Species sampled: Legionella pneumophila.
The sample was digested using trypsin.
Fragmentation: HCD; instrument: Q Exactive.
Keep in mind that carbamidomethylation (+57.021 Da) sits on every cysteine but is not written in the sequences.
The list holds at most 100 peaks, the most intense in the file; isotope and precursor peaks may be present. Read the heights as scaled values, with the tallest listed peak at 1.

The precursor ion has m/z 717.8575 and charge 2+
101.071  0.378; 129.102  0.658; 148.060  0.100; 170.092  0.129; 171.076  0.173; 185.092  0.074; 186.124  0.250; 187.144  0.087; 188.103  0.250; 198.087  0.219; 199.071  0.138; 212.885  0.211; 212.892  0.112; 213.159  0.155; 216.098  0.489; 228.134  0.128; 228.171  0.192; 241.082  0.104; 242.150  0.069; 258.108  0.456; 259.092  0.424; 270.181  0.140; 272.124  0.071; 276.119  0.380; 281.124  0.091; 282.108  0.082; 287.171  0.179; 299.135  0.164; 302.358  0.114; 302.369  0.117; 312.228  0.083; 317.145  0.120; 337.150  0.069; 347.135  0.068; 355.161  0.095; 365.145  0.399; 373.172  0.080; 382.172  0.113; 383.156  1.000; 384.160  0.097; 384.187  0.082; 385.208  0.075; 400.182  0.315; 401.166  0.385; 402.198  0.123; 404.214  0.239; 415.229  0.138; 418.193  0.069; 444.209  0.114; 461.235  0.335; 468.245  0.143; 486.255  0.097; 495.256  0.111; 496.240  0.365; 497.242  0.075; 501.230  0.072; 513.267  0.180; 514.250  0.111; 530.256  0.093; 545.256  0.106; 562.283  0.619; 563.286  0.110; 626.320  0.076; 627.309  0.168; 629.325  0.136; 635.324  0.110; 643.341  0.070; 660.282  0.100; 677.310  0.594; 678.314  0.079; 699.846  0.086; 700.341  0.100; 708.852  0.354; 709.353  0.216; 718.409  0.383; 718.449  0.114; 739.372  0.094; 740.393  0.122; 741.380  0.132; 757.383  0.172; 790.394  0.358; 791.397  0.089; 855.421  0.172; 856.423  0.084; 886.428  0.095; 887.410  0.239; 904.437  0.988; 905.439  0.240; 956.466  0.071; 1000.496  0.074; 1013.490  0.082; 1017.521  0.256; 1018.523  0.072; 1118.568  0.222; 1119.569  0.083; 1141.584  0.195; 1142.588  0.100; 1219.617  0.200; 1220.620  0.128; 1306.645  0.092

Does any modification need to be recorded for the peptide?
No.

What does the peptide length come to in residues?
Residue count: 13.

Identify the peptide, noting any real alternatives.
QSTTINLDTGKQE, probability 0.99

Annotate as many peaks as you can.
148.06 y1, 276.12 y2, 404.21 y3, 461.24 y4, 562.28 y5, 677.31 y6, 790.39 y7, 904.44 y8, 1017.52 y9, 1118.57 y10, 1219.62 y11, 1306.65 y12, 216.10 b2, 317.15 b3, 418.19 b4, 258.11 y2-H2O, 259.09 y2-NH3, 444.21 y4-NH3, 545.26 y5-NH3, 660.28 y6-NH3, 886.43 y8-H2O, 887.41 y8-NH3, 1000.50 y9-NH3, 198.09 b2-H2O, 199.07 b2-NH3, 299.14 b3-H2O, 400.18 b4-H2O, 401.17 b4-NH3, 513.27 b5-H2O, 514.25 b5-NH3, 627.31 b6-H2O, 740.39 b7-H2O, 741.38 b7-NH3, 855.42 b8-H2O, 956.47 b9-H2O, 1013.49 b10-H2O, 1141.58 b11-H2O, 635.32 b12-H2O++, 101.07 a1, 188.10 a2, 708.85 precursor-H2O++, 186.12 internal GK, 228.13 internal IN, 287.17 internal TGK, 402.20 internal DTGK, 415.23 internal TGKQ, 563.29 y5 isotope, 678.31 y6 isotope, 709.35 precursor-H2O++ isotope, 791.40 y7 isotope, 856.42 b8-H2O isotope, 905.44 y8 isotope, 1018.52 y9 isotope, 1119.57 y10 isotope, 1142.59 b11-H2O isotope, 1220.62 y11 isotope

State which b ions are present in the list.
b2, b3 and b4.

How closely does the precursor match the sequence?
The computed m/z is 717.8572; the error is therefore +0.4 ppm.